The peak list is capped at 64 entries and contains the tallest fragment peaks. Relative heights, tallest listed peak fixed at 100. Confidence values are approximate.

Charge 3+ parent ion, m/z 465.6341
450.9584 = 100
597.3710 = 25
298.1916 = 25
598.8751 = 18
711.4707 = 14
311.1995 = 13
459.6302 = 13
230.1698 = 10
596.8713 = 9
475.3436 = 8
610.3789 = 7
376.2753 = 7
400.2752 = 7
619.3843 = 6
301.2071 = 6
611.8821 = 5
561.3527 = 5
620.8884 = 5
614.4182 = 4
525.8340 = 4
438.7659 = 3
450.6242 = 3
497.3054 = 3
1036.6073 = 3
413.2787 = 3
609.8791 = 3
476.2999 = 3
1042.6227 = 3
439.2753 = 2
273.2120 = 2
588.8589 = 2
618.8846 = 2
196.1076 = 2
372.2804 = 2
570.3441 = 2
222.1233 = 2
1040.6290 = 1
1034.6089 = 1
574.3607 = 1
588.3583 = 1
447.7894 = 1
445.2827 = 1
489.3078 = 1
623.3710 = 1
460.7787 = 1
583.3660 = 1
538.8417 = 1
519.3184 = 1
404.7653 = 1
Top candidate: [+229.1629]-AVTS[-18.0106]PPRVK[+229.1629], 0.85; else something else, 0.15
Mods: a TMT 6/10/11-plex tag on the N-terminus, dehydration on S4 and a TMT 6/10/11-plex tag on K9 | Formula: C58[13C]8H113N15[15N]2O15 | Calculated monoisotopic mass: 1393.8811 Da | Protein: Titin (Ttn, A2ASS6) | Organism: Mus musculus | Measured neutral mass: 1393.880 Da | Order not shown by the fragments: P5-R7
What each peak is:
376.2753	y1
475.3436	y2
413.2787	y5^2
447.7894	y6^2
301.2071	b1
400.2752	b2
570.3441	b4
460.7787	b7^2
614.4182	y3-17
711.4707	y4-17
404.7653	y5-17^2
439.2753	y6-17^2
489.3078	y7-18^2
538.8417	y8-18^2
273.2120	a1
372.2804	a2
459.6302	precursor-18^3
230.1698	intact tag

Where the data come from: The origin of the sample is Mus musculus. The study asks how the natural compound Corylin delays aging in mice, using proteome, phosphoproteome and lysine acetylome profiling of quadriceps, kidney and liver from male and female mice. Young, aged, and aged Corylin-treated mice are compared, with samples multiplexed by TMT 10-plex labeling alongside a pooled reference channel. These runs are the phosphoproteome part. The digesting enzyme was trypsin. The spectra were recorded on Orbitrap Fusion Lumos.